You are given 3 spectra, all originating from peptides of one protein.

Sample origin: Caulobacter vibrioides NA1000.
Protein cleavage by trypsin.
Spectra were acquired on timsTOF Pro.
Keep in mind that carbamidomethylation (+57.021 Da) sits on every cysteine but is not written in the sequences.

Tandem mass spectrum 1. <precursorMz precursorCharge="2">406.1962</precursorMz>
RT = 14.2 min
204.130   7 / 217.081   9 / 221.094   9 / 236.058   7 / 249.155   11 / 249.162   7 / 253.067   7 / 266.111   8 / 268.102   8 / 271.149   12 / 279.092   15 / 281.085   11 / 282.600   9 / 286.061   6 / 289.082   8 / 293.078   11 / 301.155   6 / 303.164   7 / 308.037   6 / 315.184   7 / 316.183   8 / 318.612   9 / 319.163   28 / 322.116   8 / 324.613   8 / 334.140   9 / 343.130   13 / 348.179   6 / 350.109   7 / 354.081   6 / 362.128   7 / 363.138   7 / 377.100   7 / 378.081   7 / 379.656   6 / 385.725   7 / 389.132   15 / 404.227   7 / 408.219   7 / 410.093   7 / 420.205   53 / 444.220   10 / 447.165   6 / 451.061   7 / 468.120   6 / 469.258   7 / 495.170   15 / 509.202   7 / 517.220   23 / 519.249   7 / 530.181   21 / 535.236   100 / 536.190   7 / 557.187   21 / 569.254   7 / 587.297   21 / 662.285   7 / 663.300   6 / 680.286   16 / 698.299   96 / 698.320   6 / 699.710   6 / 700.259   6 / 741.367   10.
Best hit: LYDTDGK (confidence 0.99)
Marked peaks:
535.24	y5
698.30	y6
420.21	y4
319.16	y3
517.22	y5-H2O
680.29	y6-H2O
495.17	internal YDTD
389.13	internal DTDG
217.08	internal DT
204.13	y2
249.16	a2
301.16	y3-H2O

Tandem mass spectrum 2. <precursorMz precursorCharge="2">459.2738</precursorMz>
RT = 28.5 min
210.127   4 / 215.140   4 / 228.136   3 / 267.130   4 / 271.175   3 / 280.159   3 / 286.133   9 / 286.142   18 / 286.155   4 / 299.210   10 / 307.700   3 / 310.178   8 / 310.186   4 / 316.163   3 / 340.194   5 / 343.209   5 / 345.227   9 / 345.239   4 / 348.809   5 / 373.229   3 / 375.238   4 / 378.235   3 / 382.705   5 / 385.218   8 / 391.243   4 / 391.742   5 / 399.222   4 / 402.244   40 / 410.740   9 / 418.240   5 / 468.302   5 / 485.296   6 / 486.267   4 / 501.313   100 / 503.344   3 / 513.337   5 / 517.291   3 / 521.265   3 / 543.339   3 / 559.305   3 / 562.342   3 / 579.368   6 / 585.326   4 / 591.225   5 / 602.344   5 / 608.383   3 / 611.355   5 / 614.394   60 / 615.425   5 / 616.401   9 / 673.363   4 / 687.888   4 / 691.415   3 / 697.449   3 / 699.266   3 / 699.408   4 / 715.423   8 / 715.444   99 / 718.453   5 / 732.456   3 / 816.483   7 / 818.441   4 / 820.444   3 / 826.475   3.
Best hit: TTTLVGGLR (confidence 0.99)
Marked peaks:
501.31	y5
715.44	y7
614.39	y6
402.24	y4
286.14	b3-H2O
345.23	y3
385.22	y4-NH3
816.48	y8
399.22	b4-H2O
215.14	internal TL
228.14	internal GGL
697.45	y7-H2O
307.70	y6++
271.18	y2-NH3

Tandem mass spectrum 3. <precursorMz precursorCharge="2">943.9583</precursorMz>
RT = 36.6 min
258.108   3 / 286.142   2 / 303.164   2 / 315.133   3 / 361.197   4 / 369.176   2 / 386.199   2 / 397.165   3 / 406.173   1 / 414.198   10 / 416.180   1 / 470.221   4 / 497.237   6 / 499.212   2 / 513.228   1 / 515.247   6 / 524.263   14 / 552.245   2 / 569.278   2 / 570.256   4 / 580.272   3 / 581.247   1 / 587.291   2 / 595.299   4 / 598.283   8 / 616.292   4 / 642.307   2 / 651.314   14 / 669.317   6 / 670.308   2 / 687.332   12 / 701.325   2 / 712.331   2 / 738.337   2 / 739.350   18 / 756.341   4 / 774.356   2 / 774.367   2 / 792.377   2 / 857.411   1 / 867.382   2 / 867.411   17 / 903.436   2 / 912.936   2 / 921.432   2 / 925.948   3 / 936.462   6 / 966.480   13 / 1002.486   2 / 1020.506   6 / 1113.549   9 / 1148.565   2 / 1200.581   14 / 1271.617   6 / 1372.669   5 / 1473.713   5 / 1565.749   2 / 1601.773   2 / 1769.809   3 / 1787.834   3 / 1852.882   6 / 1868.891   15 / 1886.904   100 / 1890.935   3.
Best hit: VGEQTTASFVQSGAYWR (confidence 0.99)
Marked peaks:
1886.90	precursor
739.35	y6
867.41	y7
524.26	y3
1200.58	y10
966.48	y8
687.33	b7
414.20	b4
1113.55	y9
598.28	b6-H2O
1020.51	b10
497.24	b5-H2O
669.32	b7-H2O
1271.62	y11
515.25	b5
1473.71	y13
1372.67	y12
361.20	y2
595.30	y4
616.29	b6
1787.83	y16
258.11	internal EQ
670.31	b7-NH3
1002.49	b10-H2O
1148.57	b11
774.37	b8
1601.77	y14
921.43	b9
286.14	b3
792.38	y14-H2O++
416.18	internal GEQT

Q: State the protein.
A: Autotransporter protein (CCNA_00290, A0A0H3C5K7).

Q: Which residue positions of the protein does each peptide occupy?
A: TTTLVGGLR (374-382), LYDTDGK (599-605), VGEQTTASFVQSGAYWR (865-881).

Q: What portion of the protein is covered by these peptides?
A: The peptides include 33 of the 1085 residues of the protein (3%).